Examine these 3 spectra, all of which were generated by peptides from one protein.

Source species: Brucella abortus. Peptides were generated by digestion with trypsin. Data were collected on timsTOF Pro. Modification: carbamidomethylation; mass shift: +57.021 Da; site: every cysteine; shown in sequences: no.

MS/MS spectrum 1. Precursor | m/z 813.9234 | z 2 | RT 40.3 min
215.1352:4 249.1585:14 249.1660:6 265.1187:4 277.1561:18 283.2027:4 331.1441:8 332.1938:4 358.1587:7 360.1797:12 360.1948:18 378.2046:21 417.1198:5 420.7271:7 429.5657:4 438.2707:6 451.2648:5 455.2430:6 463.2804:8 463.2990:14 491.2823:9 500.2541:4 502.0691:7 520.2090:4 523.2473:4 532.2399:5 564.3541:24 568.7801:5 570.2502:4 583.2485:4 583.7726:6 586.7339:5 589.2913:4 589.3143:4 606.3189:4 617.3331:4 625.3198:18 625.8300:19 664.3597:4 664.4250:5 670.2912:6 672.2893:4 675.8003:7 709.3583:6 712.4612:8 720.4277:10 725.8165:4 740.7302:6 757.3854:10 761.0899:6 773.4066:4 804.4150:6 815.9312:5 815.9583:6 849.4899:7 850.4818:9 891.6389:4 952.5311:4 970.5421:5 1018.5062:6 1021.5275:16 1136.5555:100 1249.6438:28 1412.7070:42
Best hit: ITYIDGDEGVLLYR
Posterior probability: 99%
Lower-ranked matches: n/a
Fragment annotation:
1136.56: y10+
1412.71: y12+
1249.64: y11+
564.35: y4+
378.20: b3+
277.16: YI internal
625.32: y11++
360.19: b3-H2O+
1021.53: y9+
249.16: YI-CO internal
720.43: y6+
757.39: y13++
491.28: b4+
849.49: y7+
451.26: y3+
568.78: y10++
215.14: b2+
606.32: b5+
265.12: TY internal

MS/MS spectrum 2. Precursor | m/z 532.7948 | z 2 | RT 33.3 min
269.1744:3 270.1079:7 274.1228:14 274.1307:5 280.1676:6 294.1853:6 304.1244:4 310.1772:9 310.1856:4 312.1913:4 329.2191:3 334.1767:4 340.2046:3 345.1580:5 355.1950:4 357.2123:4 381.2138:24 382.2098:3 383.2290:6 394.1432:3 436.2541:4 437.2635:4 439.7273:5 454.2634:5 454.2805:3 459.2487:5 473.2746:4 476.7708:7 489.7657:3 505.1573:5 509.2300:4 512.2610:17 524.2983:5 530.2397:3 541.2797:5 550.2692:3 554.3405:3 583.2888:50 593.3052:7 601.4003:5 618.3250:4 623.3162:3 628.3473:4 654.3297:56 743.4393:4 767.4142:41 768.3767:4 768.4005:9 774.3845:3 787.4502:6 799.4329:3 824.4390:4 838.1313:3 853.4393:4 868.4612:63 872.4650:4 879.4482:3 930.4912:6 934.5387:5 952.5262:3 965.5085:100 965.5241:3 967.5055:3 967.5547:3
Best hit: VPTLAAMAYK
Posterior probability: 99%
Lower-ranked matches: n/a
Fragment annotation:
965.51: y9+
868.46: y8+
654.33: y6+
583.29: y5+
767.41: y7+
381.21: y3+
274.12: AAM internal
310.18: y2+
280.17: b3-H2O+
383.23: PTLA internal
345.16: AAMA internal
454.26: PTLAA internal
312.19: PTL internal
357.21: TLAA internal

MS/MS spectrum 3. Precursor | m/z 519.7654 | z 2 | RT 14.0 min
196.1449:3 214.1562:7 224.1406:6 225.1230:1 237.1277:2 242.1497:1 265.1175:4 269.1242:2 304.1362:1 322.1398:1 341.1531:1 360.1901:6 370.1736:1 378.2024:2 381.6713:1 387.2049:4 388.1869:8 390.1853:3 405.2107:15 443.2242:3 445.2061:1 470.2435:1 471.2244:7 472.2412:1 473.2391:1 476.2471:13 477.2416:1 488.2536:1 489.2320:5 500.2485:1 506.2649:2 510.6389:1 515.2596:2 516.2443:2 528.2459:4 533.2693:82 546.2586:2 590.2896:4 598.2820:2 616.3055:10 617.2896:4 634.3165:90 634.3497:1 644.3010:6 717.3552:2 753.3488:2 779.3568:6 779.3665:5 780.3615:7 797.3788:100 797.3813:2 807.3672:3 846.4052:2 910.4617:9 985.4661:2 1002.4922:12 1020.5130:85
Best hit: QLYTGATER
Posterior probability: 99%
Lower-ranked matches: n/a
Fragment annotation:
797.38: y7+
634.32: b6+
533.27: y5+
405.21: b3+
476.25: y4+
616.31: b6-H2O+
910.46: y8+
388.19: b3-NH3+
214.16: a2+
780.36: y7-NH3+
360.19: LYT-H2O internal
224.14: b2-H2O+
779.37: y7-H2O+
489.23: b4-NH3+
617.29: b6-NH3+
265.12: YT internal
387.20: b3-H2O+
390.19: y7-H2O++
515.26: y5-H2O+
506.26: b4+
516.24: y5-NH3+
546.26: b5-NH3+
717.36: b7-H2O+
378.20: LYT internal
846.41: b8-H2O+
225.12: b2-NH3+
242.15: b2+
322.14: YTG internal
488.25: b4-H2O+

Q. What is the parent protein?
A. Citrate synthase (gltA, Q57CZ1).

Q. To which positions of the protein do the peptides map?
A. ITYIDGDEGVLLYR (57-70), VPTLAAMAYK (169-178), QLYTGATER (413-421).

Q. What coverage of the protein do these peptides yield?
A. covered=33; length=430 residues; coverage=8%